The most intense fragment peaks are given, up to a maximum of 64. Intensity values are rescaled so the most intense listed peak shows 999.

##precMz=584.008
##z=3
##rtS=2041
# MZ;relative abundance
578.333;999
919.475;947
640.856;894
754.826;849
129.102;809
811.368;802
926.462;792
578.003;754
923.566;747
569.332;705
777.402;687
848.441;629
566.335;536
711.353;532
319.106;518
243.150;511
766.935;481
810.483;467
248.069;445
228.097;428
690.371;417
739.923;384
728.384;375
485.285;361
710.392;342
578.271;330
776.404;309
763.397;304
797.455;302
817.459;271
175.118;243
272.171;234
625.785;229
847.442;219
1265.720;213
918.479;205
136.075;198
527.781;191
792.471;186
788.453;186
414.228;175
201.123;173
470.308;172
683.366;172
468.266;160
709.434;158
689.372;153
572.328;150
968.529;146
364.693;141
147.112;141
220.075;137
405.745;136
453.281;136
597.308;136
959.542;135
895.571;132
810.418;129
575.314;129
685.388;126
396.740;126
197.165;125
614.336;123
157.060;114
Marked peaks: 175.12: y1, 201.12: b2, 243.15: y4²⁺, 272.17: y2, 364.69: y6²⁺, 396.74: b8-H2O²⁺, 405.75: b8²⁺, 414.23: y7²⁺, 453.28: b4-NH3, 468.27: y4-NH3, 470.31: b4, 578.00: precursor-H2O³⁺, 578.33: precursor-NH3³⁺, 597.31: y5-NH3, 614.34: y5, 640.86: y12²⁺, 709.43: b7, 710.39: y13-NH3²⁺, 711.35: y6-NH3, 728.38: y6, 739.92: b14²⁺, 766.94: y14-NH3²⁺, 788.45: b15²⁺, 792.47: b8-H2O, 810.42: y7-NH3, 810.48: b8, 817.46: y15-NH3²⁺, 895.57: a9, 923.57: b9, 1265.72: b12
Peptide call: VTIRPAATLVNEGRPR
Confidence: confident
Mods: none
Formula: C75H132N26O22
Intensity explained: 43%
Bonds covered: 10 of 15
Protein: Protein mono-ADP-ribosyltransferase PARP14 (PARP14, Q460N5)
Residues: 364-379
Protein's organism: Homo sapiens
Measured neutral mass: 1749.002 Da

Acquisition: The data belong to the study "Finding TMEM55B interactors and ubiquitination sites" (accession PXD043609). The sample was sourced from Homo sapiens. The sample: strain: U2OS; material: cells; genotype: overexpression of TMEM55B-GFP; extract: GFP immunoprecipitation, gel bands. Enzymatic digestion was performed using trypsin. The fragmentation method was HCD, and the measurements were made on Orbitrap Fusion Lumos.